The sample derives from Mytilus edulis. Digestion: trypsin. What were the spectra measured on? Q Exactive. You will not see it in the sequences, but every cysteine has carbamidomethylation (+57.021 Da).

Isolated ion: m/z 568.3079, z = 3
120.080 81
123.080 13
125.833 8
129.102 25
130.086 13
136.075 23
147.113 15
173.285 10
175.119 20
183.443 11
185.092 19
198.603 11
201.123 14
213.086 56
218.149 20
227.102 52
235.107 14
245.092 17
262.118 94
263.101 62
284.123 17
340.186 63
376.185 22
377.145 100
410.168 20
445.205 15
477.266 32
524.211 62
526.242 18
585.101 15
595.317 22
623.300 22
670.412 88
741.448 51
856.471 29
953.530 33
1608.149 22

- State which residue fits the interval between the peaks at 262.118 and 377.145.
  The residue mass of aspartate (D) is 115.027, which matches the gap of 115.027.

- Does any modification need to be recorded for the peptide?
  No, none.

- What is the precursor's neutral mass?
  1701.902 Da, from (m/z − 1.00728) × 3.

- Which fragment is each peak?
  120.080 (Imm-F) | 129.102 (y1-H2O) | 130.086 (y1-NH3) | 147.113 (y1) | 185.092 (internal PD-CO) | 201.123 (y2-NH3) | 213.086 (internal PD) | 218.149 (y2) | 227.102 (internal PE) | 235.107 (internal FD-CO) | 245.092 (b2-NH3) | 262.118 (b2) | 263.101 (internal FD) | 284.123 (internal PDA) | 340.186 (internal PEL) | 376.185 (internal DFL) | 377.145 (b3) | 410.168 (internal FDF) | 477.266 (y9²⁺) | 524.211 (b4) | 623.300 (internal PDAPEL) | 670.412 (y6) | 741.448 (y7) | 856.471 (y8) | 953.530 (y9)

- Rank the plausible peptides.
  NFDFLIPDAPELIAK
Match confidence: near certain, 99%